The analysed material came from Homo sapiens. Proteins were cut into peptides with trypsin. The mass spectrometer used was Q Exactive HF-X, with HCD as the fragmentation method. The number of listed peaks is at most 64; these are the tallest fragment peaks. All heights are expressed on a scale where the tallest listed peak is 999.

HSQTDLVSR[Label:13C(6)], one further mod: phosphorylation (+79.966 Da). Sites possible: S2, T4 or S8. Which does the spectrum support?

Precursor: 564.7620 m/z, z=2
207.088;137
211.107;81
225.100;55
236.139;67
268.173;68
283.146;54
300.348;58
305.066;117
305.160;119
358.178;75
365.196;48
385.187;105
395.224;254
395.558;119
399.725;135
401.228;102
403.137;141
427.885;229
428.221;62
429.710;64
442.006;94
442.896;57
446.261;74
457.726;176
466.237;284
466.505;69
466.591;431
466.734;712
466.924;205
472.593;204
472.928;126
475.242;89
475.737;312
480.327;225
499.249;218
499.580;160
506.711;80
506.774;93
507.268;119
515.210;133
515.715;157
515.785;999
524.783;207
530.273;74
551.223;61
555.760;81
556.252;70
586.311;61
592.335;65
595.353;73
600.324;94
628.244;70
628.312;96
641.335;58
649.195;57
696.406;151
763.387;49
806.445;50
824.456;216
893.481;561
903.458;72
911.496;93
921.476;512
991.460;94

Site = S2; peptide = HS[Phospho]QTDLVSR[Label:13C(6)]. The fragment evidence, b_2 at 305.066, y_6 at 696.406 and y_7 at 824.456, agrees with S2 but not with T4. There is a fit between y_4 at 480.327, y_6 at 696.406 and y_7 at 824.456 and S2, and none between y_4 at 480.327, y_6 at 696.406 and y_7 at 824.456 and S8.

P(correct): 99%
Annotation:
mz,ion
207.088,b_2-H3PO4
268.173,y_2
305.066,b_2
480.327,y_4
551.223,b_5-H3PO4
555.760,p-H2O++
556.252,p-NH3++
595.353,y_5
649.195,b_5
696.406,y_6
763.387,b_7-H3PO4
806.445,y_7-H2O
824.456,y_7
893.481,y_8-H3PO4
991.460,y_8